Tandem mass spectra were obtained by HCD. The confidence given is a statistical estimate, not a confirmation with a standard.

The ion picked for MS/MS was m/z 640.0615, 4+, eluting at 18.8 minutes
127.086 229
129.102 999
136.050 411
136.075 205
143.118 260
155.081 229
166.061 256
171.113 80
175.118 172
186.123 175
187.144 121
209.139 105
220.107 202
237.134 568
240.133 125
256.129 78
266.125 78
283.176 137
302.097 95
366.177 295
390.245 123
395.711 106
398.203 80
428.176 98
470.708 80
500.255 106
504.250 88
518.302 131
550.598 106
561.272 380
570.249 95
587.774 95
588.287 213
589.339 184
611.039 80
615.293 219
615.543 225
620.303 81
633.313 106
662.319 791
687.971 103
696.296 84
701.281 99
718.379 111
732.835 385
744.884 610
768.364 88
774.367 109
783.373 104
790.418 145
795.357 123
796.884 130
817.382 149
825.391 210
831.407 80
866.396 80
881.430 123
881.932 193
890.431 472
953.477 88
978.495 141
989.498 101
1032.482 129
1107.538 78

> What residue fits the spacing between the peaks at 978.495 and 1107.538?
With a residue mass of 129.043, glutamate (E) matches the gap of 129.043.

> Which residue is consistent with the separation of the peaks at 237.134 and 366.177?
The interval measures 129.043 and matches glutamate (E), residue mass 129.043.

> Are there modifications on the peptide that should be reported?
None.

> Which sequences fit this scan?
VHEKADDLGKGGNEESTKTGNAGSR - 99%

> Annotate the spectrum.
143.12 internal LG-CO | 171.11 internal LG | 175.12 y1 | 186.12 internal GK | 209.14 a2 | 237.13 b2 | 302.10 internal ADD | 366.18 b3 | 395.71 y8^2 | 504.25 y5 | 550.60 y17^3 | 561.27 y6 | 588.29 y18^3 | 615.29 y24^4 | 615.54 y24^4 M+1 | 662.32 y7 | 732.84 y15^2 | 774.37 y23^3 | 790.42 y8 | 795.36 b7 | 796.88 y16^2 | 825.39 y17^2 | 881.93 y18^2 | 890.43 b8-H2O | 978.50 y10 | 1032.48 y21^2 | 1107.54 y11